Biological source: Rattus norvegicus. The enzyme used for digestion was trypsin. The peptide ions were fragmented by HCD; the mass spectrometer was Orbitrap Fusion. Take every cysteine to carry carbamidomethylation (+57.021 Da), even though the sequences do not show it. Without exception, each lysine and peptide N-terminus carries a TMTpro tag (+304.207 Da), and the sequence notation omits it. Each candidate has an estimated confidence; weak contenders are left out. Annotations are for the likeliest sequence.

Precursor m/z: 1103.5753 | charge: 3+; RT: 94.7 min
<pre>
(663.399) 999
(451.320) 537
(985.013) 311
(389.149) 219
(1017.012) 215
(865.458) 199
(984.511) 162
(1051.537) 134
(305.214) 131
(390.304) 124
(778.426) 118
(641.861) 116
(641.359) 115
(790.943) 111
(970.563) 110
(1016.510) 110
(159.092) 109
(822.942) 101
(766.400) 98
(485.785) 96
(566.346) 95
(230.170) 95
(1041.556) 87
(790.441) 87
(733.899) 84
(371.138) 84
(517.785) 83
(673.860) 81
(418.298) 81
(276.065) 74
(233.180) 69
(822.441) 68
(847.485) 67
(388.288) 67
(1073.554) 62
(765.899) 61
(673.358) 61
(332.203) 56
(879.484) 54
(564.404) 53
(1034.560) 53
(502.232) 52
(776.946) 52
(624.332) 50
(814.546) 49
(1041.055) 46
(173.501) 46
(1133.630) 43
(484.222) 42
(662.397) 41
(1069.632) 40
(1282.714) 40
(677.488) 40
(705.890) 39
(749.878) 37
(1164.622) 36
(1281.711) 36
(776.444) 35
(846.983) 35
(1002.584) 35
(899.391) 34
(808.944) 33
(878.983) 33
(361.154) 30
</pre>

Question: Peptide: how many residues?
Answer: A total of 23 residues.

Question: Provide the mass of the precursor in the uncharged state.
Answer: Using (m/z − 1.00728) × 3, the mass is 3307.704 Da.

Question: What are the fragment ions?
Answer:
ion	m/z
y1 +K	451.320
y2 +D	566.346
y3 +P	663.399
y3²⁺	332.203
y4 +D	778.426
y5 +S	865.458
y6 +W	1051.537
y7 +L	1164.622
b1 +I	418.298
b6	1034.560
b6²⁺	517.785
b7 +V	1133.630
b9²⁺ +PD	673.358
b11²⁺ +QG	765.899
b12²⁺ +L	822.441
b13²⁺ +L	878.983
b15²⁺ +CD	1016.510
b6-CH4SO	970.563
b7-CH4SO	1069.632
b9-CH4SO	1281.711
a1	390.304
int(CD)	276.065
int(LCD)	389.149
int(LLCD)	502.232
int(PDQGLL)	624.332
W immonium	159.092
intact tag	305.214
b9²⁺ iso1	673.860
b11²⁺ iso1	766.400
b12²⁺ iso1	822.942
b13²⁺ iso1	879.484
b15²⁺ iso1	1017.012
b9-CH4SO iso1	1282.714

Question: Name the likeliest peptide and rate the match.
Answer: IM(+15.99)RPTDVPDQGLLCDLLWSDPDK
Conf.: 0.99

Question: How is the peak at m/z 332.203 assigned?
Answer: m/z 332.203 represents y3²⁺, namely the last 3 residues (PDK), charge 2+.